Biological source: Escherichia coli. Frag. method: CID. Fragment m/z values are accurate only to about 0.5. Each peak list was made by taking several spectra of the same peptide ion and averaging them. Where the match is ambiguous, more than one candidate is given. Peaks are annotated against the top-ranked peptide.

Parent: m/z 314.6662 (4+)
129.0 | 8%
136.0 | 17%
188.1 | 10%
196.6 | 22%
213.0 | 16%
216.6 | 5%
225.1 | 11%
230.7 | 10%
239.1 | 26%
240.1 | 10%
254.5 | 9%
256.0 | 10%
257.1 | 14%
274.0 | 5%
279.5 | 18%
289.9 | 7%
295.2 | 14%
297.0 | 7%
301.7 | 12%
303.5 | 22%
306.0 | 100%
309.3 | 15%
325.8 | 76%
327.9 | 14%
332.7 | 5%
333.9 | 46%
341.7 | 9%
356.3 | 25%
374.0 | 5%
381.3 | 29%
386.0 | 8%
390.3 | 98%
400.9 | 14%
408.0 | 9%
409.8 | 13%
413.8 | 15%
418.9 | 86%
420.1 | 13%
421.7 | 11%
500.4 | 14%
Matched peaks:
y3++: 216.6
y5++: 325.8
y6++: 390.3
y7++: 418.9
y8++: 500.4
y8+++: 333.9
b2: 257.1
b2++: 129.0
b2-H2O or b4++: 239.1
imm. Y: 136.0
Proposed peptides:
* KQYGEAFEKR, probability 99%
Molecular formula: C56H86N16O17 | Explained intensity: 45% | Protein: Dihydrolipoyllysine-residue succinyltransferase component of 2-oxoglutarate dehydrogenase complex (sucB, P0AFG6) | Position in protein: 218-227 | Order not fixed by the main ion series: K1-Q2, A6-F7, E8-R10